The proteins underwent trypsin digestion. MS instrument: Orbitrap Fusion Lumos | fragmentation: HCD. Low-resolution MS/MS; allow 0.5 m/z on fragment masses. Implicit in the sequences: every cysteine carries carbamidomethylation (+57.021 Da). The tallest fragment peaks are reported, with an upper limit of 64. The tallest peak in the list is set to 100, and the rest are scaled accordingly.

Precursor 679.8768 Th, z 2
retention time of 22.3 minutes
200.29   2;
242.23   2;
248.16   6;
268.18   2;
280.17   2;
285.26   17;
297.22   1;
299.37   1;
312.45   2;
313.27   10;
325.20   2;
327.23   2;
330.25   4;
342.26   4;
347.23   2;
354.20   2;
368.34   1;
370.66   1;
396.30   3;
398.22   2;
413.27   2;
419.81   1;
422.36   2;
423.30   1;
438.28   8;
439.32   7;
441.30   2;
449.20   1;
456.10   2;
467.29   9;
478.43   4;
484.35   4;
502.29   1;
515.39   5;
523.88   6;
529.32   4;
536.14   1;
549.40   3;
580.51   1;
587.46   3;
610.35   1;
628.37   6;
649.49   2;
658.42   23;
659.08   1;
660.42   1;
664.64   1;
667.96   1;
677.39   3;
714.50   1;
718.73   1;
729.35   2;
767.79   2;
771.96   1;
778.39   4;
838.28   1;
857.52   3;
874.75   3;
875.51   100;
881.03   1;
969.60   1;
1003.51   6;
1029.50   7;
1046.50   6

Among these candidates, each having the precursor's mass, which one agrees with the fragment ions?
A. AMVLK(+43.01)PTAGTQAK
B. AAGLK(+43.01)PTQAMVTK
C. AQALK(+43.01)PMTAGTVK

Chosen: B (AAGLK(+43.01)PTQAMVTK). Series b and y, matched ions: 2 for A, 16 for B and 5 for C.

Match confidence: probable, 90%
What each peak is:
200.29,b3
248.16,y2
285.26,a4
313.27,b4
347.23,y3
438.28,y8²⁺
467.29,b5-NH3
478.43,y4
484.35,b5
523.88,y9²⁺
549.40,y5
677.39,y6
778.39,y7
857.52,y8-H2O
875.51,y8
1029.50,y9-NH3